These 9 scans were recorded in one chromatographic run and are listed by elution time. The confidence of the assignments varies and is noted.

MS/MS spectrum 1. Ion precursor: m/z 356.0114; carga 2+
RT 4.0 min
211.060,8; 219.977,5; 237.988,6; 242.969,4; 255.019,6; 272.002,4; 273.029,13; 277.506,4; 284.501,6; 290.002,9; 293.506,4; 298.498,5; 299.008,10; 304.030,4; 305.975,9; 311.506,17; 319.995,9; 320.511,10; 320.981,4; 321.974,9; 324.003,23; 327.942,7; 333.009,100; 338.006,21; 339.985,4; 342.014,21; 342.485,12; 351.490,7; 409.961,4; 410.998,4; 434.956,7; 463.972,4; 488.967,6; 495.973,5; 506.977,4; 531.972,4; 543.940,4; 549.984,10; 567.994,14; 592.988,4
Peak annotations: none made
Proposed peptide: unassigned
Observed mass: 710.008 Da

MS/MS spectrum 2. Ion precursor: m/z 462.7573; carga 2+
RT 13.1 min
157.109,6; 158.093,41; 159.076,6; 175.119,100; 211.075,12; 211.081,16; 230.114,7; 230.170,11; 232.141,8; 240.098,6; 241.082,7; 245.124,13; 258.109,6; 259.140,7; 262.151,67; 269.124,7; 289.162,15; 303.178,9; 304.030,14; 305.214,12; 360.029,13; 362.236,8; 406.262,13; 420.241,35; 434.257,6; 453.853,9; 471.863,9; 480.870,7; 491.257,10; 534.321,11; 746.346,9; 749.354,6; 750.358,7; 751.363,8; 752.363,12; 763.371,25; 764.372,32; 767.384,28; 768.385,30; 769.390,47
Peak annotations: none made
Proposed peptide: unidentified
Observed mass: 923.500 Da

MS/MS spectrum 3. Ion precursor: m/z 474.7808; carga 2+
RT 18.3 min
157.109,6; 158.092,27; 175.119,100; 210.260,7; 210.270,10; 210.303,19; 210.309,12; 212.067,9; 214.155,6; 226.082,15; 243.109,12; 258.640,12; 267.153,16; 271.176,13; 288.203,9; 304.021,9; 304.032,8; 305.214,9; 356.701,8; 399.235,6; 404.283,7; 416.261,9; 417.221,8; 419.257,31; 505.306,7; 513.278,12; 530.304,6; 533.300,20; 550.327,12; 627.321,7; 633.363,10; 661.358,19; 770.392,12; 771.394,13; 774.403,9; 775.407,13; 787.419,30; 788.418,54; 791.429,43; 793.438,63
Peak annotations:
| m/z | ion |
|---|---|
| 157.109 | y1-H2O |
| 158.092 | y1-NH3 |
| 175.119 | y1 |
| 243.109 | internal GGQ |
| 271.176 | y2-NH3 |
| 288.203 | y2 |
| 305.214 | tag ion |
| 399.235 | y3-NH3 |
| 416.261 | y3 |
| 419.257 | b2 |
| 505.306 | a4 |
| 513.278 | y5-NH3 |
| 530.304 | y5 |
| 533.300 | b4 |
| 633.363 | a5 |
| 661.358 | b5 |
Proposed peptide: (tmtpro)-GGGGQIR
Match confidence: 0.50
Runners-up: none of these (0.50)
Observed mass: 947.547 Da

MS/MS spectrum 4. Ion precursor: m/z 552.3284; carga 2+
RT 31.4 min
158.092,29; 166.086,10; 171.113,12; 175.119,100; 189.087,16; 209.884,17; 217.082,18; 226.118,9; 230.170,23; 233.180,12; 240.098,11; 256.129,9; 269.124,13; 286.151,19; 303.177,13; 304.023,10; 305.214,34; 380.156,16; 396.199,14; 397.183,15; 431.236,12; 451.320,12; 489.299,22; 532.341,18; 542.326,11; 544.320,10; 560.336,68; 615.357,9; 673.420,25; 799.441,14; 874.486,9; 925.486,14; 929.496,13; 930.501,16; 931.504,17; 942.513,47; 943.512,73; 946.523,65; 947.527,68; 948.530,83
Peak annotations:
| m/z | ion |
|---|---|
| 158.092 | y1-NH3 |
| 175.119 | y1 |
| 286.151 | y2-NH3 |
| 303.177 | y2 |
| 305.214 | tag ion |
| 431.236 | y3 |
| 489.299 | b2 |
| 532.341 | a3 |
| 542.326 | b3-H2O |
| 544.320 | y4 |
| 560.336 | b3 |
| 615.357 | y5 |
| 673.420 | b4 |
Proposed peptide: (tmtpro)-PSAIQQR
Match confidence: 0.75
Runners-up: none of these (0.25)
Observed mass: 1102.642 Da

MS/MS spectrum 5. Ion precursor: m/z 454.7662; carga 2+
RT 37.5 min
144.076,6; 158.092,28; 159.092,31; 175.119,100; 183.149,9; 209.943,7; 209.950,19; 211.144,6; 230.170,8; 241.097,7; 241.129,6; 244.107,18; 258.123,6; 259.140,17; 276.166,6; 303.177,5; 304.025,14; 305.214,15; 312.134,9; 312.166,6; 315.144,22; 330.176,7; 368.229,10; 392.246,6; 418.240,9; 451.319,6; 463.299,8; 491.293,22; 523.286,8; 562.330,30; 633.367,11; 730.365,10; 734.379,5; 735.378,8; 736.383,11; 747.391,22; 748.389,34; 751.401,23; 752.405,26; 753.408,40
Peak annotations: none made
Proposed peptide: no peptide assigned
Observed mass: 907.518 Da

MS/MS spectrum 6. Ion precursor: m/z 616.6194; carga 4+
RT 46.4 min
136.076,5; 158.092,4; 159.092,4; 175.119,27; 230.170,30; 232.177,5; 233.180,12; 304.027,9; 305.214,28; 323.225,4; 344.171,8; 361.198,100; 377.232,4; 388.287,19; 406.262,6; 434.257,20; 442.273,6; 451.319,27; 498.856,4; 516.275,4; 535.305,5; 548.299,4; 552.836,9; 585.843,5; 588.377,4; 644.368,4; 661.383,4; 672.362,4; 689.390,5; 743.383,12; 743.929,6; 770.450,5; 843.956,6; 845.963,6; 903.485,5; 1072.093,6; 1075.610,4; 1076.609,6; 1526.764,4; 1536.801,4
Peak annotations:
| m/z | ion |
|---|---|
| 305.214 | tag ion |
| 406.262 | a1 |
| 434.257 | b1 |
| 451.319 | y1 |
| 498.856 | y3^2 |
| 535.305 | a2 |
Proposed peptide: (tmtpro)-EENK(tmtpro)GGEDK(tmtpro)LK(tmtpro)
Match confidence: 0.60
Runners-up: none of these (0.40)
Observed mass: 2462.448 Da

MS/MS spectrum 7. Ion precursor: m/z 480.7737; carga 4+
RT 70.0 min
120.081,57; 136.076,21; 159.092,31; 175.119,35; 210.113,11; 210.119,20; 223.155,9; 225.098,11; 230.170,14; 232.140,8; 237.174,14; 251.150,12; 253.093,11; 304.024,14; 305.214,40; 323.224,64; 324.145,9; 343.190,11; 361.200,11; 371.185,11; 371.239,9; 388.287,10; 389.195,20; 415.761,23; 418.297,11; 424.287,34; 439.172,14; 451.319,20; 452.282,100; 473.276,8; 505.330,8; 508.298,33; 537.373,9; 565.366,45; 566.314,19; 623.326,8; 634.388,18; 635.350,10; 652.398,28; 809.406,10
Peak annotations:
| m/z | ion |
|---|---|
| 120.081 | immonium F |
| 136.076 | immonium Y |
| 305.214 | tag ion |
| 424.287 | a1 |
| 451.319 | y1 |
| 452.282 | b1 |
| 537.373 | a2 |
| 565.366 | b2 |
Proposed peptide: (tmtpro)-FLGDYVENLNK(tmtpro)
Match confidence: 0.35
Runners-up: none of these (0.65)
Observed mass: 1919.066 Da

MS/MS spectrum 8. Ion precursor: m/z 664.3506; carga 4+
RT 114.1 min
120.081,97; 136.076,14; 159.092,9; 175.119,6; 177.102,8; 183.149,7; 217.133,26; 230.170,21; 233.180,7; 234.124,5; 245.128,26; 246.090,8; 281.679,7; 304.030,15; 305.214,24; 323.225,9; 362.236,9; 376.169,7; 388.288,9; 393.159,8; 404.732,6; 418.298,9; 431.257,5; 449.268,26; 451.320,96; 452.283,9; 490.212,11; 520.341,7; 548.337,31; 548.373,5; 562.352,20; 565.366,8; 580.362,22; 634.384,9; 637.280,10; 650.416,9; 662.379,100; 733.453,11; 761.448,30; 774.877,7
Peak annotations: none made
Proposed peptide: unknown
Observed mass: 2653.373 Da

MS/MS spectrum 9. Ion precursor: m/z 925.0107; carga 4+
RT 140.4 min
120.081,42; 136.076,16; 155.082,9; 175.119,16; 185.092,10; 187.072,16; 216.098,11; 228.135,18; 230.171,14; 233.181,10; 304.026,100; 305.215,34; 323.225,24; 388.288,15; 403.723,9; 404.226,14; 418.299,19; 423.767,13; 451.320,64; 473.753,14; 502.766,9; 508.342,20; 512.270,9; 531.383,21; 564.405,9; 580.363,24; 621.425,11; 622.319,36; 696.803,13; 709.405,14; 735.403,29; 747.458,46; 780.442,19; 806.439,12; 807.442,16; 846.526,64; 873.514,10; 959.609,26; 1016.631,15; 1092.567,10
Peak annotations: none made
Proposed peptide: unassigned
Observed mass: 3696.014 Da

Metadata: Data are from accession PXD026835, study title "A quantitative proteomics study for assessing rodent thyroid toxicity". The sample is from Rattus norvegicus. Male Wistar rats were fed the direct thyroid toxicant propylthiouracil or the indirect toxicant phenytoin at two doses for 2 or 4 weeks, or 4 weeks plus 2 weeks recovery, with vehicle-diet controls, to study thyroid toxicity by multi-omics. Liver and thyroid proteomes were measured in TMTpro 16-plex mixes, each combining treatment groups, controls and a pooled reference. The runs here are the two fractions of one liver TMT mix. Recorded for this sample: strain: Wistar (RjHan:WI), male; material: liver; fraction: 2. Digestion was done with trypsin. Mass spectrometer Q Exactive HF, fragmentation HCD.